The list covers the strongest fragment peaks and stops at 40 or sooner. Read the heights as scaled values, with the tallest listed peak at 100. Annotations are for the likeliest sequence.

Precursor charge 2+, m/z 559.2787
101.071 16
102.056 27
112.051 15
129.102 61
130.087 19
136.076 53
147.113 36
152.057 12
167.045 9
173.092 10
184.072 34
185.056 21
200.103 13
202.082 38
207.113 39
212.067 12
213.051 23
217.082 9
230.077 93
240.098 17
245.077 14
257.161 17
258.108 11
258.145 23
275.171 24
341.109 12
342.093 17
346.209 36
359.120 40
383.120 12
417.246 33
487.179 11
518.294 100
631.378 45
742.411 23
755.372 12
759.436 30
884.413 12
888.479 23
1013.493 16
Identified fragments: 101.071 [Imm-Q], 102.056 [Imm-E], 129.102 [y1-H2O], 130.087 [y1-NH3], 147.113 [y1], 173.092 [int TA], 200.103 [int AQ], 202.082 [a2], 212.067 [b2-H2O], 213.051 [b2-NH3], 217.082 [int DE-CO], 230.077 [b2], 240.098 [int EQ-H2O], 245.077 [int DE], 257.161 [y2-H2O], 258.108 [int EQ], 258.145 [y2-NH3], 275.171 [y2], 341.109 [b3-H2O], 342.093 [b3-NH3], 346.209 [y3], 359.120 [b3], 417.246 [y4], 487.179 [b4], 518.294 [y5], 631.378 [y6], 742.411 [y7-NH3], 759.436 [y7], 888.479 [y8]
Proposed peptide: NDEQITAAQK
Probability correct: 0.99
PTMs: none; Theoretical neutral mass: 1116.5411 Da; Residues the ladder does not order: N1-D2

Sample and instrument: The peptides result from digestion with trypsin. Data were collected with HCD fragmentation on Q Exactive HF.